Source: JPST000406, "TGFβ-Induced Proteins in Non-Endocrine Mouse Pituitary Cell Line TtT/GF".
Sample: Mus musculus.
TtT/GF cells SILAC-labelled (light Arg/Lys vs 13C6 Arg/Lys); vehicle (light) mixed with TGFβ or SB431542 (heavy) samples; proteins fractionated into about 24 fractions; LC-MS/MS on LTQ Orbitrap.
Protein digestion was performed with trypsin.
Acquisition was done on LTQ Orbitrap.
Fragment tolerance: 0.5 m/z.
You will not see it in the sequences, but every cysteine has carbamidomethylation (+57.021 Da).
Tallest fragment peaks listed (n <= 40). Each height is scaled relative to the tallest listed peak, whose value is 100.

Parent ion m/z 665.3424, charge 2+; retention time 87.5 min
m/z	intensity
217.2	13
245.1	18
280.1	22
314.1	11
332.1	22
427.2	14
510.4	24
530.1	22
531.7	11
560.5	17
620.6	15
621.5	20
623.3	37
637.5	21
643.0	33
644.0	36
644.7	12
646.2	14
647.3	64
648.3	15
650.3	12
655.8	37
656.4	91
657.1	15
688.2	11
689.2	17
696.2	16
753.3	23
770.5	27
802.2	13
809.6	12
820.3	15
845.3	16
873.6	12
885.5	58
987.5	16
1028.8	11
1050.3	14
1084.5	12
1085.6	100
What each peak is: a_2 = 217.2 | b_2 = 245.1 | y_2 = 280.1 | b_3-H2O = 314.1 | b_3 = 332.1 | b_4-H2O = 427.2 | y_4 = 510.4 | y_5 = 623.3 | parent-H2O++ = 656.4 | y_6-NH3 = 753.3 | y_6 = 770.5 | b_7 = 820.3 | y_7 = 885.5 | b_9 = 1050.3 | y_9 = 1085.6
ID: MLSLDFLDDVR[Label:13C(6)] [99%]
Modified residues: a heavy SILAC label on R11
Error: -2.9 ppm
Intensity explained: 51%
Bonds covered: 7 of 10
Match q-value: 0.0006
Protein: Signal peptidase complex catalytic subunit SEC11A (Sec11a, Q9R0P6)
Protein positions: 1-11
Protein's organism: Mus musculus
Neutral mass: 1328.670 Da
Stretches of unproven order: M1-L2, V10-R11